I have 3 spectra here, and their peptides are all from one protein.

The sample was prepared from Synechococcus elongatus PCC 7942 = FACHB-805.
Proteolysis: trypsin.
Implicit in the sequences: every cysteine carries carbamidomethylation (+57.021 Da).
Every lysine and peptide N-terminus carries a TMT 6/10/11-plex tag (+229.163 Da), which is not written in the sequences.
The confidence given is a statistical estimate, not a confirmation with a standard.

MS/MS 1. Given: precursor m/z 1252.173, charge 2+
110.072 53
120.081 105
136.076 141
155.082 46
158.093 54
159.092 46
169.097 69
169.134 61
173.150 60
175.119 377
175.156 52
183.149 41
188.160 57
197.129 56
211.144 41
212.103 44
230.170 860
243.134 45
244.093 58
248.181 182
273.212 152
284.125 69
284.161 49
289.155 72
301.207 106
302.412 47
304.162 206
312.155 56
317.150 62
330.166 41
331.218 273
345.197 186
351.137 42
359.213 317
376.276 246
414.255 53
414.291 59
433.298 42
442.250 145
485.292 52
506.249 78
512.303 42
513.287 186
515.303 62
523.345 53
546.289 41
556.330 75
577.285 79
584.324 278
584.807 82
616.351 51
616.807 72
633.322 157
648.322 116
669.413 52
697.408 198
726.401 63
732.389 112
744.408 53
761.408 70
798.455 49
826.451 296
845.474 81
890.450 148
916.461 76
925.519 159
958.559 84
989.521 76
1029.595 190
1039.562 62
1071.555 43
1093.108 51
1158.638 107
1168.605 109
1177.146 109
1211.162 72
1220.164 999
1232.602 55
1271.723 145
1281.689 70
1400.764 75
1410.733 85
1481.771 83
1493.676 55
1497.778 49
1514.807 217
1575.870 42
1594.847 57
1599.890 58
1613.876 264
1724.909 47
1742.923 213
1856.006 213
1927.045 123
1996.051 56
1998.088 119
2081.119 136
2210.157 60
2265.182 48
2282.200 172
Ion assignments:
158.093 → y1-17
175.119 → y1
230.170 → intact tag
304.162 → y2
312.155 → SLE-18 internal
330.166 → SLE internal
331.218 → a1
359.213 → b1
442.250 → b2-64
506.249 → b2
513.287 → b3-64
546.289 → y4
577.285 → b3
584.324 → b4-64
633.322 → y5
648.322 → b4
697.408 → b5-64
732.389 → y6
761.408 → b5
826.451 → b6-64
845.474 → y7
890.450 → b6
925.519 → b7-64
958.559 → y8
989.521 → b7
1029.595 → y9
1039.562 → b8-64
1158.638 → y10
1168.605 → b9-64
1220.164 → parent-64^2
1232.602 → b9
1271.723 → y11
1281.689 → b10-64
1400.764 → y12
1410.733 → b11-64
1481.771 → b12-64
1497.778 → y13-17
1514.807 → y13
1594.847 → b13-64
1613.876 → y14
1724.909 → y15-18
1742.923 → y15
1856.006 → y16
1927.045 → y17
1998.088 → y18
2081.119 → y19-64
Putative peptide: EM(ox)AALEVNELEALLVSLEER - 0.90

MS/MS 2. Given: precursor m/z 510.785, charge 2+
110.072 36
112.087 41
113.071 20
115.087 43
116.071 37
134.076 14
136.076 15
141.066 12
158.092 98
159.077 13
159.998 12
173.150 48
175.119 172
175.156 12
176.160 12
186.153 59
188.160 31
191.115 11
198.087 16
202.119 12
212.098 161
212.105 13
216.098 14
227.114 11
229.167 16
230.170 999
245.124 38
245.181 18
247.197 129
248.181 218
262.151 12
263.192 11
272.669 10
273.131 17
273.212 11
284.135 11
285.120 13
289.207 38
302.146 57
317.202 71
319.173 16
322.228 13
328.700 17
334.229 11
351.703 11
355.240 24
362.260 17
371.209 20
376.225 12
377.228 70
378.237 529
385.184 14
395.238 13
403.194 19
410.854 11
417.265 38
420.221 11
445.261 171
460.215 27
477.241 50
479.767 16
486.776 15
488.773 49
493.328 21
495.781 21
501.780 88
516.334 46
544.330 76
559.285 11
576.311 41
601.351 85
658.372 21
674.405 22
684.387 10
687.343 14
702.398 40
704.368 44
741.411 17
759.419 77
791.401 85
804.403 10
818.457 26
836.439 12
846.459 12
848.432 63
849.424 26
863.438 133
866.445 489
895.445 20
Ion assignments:
112.087 → immonium R-17
158.092 → y1-17
175.119 → y1
198.087 → GTG-18 internal
216.098 → GTG internal
230.170 → intact tag
245.124 → y2-17
262.151 → y2
289.207 → a1
302.146 → y3-17
317.202 → b1
319.173 → y3
403.194 → y4-17
417.265 → a2
420.221 → y4
445.261 → b2
460.215 → y5-17
477.241 → y5
501.780 → parent-18^2
516.334 → a3
544.330 → b3
559.285 → y6-17
576.311 → y6
601.351 → b4
674.405 → a5
684.387 → b5-18
687.343 → y7-17
702.398 → b5
704.368 → y7
741.411 → b6-18
759.419 → b6
818.457 → a7
846.459 → b7
Putative peptide: SQVGTGSR - 0.99

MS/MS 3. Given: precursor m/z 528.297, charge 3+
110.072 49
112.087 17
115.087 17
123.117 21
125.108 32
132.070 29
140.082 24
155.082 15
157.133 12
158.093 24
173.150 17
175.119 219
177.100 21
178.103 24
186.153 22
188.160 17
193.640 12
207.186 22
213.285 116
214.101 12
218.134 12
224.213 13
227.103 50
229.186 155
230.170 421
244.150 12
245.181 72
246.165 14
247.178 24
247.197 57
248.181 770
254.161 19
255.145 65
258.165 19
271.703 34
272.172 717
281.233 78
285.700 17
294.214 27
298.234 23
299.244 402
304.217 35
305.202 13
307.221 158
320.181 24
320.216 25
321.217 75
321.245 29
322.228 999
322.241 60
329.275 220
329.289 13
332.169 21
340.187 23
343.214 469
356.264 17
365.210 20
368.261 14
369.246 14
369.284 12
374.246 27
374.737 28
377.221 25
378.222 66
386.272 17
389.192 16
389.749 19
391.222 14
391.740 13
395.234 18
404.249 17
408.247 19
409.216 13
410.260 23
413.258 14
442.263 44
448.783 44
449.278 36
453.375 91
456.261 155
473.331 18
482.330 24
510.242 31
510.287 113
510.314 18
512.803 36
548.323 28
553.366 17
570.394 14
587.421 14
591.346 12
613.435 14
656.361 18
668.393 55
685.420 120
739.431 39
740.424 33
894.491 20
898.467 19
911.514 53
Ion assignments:
112.087 → immonium R-17
158.093 → y1-17
175.119 → y1
193.640 → b1^2
230.170 → intact tag
254.161 → y2-18
255.145 → y2-17
272.172 → y2
285.700 → b3^2
340.187 → PEI internal
343.214 → b4^2
386.272 → b1
391.740 → b5^2
456.261 → b6^2
482.330 → b2-17
512.803 → b7^2
548.323 → b8^2
553.366 → b3-17
570.394 → b3
656.361 → b10^2
668.393 → b4-17
685.420 → b4
894.491 → b6-17
898.467 → y8
911.514 → b6
Putative peptide: RLADPEIATDPR - 0.99

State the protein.
Peptide chain release factor 1 (prfA, Q31L36).

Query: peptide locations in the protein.
RLADPEIATDPR (23-34), EMAALEVNELEALLVSLEER (81-100), SQVGTGSR (300-307).

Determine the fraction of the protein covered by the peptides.
Sequence coverage is 11% (40 of 368 residues).